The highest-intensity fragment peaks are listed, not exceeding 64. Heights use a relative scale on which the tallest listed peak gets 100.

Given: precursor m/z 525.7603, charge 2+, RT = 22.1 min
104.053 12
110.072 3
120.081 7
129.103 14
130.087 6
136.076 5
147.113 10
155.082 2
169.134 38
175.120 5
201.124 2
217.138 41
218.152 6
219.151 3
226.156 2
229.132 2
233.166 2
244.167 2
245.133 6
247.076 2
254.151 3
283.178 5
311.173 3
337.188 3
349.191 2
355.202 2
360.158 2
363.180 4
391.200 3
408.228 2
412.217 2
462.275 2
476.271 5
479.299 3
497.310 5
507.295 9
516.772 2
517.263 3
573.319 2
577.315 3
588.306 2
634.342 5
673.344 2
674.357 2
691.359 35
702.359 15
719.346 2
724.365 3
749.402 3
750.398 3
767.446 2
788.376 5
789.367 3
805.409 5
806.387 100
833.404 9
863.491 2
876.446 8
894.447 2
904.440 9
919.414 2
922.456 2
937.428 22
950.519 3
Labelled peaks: 175.120 y1, 363.180 y3, 476.271 y4, 577.315 y5, 634.342 y6, 691.359 y7, 806.387 y8, 937.428 y9, 245.133 b2, 360.158 b3, 673.344 y7-H2O, 788.376 y8-H2O, 789.367 y8-NH3, 919.414 y9-H2O, 217.138 a2, 247.076 int(MD), 104.053 imm(M)
Peptide matches:
#1 LMDGGTLGMR (prob. 0.99)
Elemental formula: C42H75N13O14S2; Cleavages seen: 8 of 9; Precursor neutral mass: 1049.506 Da

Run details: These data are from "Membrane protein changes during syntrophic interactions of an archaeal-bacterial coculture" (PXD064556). Organisms in this study: Nitratidesulfovibrio vulgaris str. Hildenborough and Methanococcus maripaludis S2. Experimental condition: material: whole cells; medium: CCMA medium, anaerobic, 37 °C; time: stationary phase. Proteolysis: trypsin. The mass spectrometer used was Orbitrap Exploris 480, with HCD as the fragmentation method.